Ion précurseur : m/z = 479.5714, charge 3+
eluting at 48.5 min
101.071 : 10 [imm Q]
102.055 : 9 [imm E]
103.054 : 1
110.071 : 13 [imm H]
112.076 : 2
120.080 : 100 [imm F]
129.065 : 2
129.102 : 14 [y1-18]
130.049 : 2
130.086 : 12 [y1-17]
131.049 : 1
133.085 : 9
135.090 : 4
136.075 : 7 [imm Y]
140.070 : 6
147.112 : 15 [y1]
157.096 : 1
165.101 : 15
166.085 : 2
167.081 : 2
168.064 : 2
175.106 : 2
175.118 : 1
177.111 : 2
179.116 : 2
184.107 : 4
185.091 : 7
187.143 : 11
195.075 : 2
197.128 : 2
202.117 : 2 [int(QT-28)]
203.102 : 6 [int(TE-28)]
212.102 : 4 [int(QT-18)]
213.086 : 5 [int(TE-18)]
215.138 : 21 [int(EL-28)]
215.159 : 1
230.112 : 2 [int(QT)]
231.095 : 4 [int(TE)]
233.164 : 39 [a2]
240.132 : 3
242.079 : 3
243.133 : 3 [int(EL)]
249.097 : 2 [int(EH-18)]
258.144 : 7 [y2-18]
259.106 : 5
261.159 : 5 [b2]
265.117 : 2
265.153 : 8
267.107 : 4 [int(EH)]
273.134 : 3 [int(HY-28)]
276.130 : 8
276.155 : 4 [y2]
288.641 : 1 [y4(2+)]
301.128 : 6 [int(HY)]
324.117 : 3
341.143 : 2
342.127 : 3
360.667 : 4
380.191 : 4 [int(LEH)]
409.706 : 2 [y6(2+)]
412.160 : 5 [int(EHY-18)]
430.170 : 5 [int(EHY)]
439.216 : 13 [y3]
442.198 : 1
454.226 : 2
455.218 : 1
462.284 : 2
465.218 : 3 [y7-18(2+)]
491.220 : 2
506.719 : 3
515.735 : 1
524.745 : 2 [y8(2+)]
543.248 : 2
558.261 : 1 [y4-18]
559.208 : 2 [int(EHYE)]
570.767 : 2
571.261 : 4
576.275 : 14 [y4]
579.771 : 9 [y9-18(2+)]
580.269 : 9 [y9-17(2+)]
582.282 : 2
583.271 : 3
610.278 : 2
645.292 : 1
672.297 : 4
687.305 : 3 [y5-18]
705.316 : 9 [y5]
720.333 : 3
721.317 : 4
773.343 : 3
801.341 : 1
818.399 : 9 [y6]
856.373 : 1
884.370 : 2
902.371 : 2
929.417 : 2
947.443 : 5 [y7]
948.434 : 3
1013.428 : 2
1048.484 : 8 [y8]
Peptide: LFQTELEHYEK
How sure: near certain
Mods: none
Chemical formula: C66H97N15O21
Matched intensity: 69%
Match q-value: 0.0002
From protein: Proteasome subunit beta (prcB, A0A0K2GG69)
Location: 112-122
Neutral mass: 1435.692 Da

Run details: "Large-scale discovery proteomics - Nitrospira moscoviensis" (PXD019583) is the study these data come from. This one is from Nitrospira moscoviensis. Experimental condition: run type: fraction series; strain: M-1; genome: NZ_CP011801.1; material: cells; medium: NOB mineral salts medium with nitrite; setting: membrane bioreactor, steady state; extract: soluble protein fraction, high pH reversed-phase fractionated; fraction: high pH fraction 3. The protein sample was treated with trypsin for digestion. MS used: Q Exactive.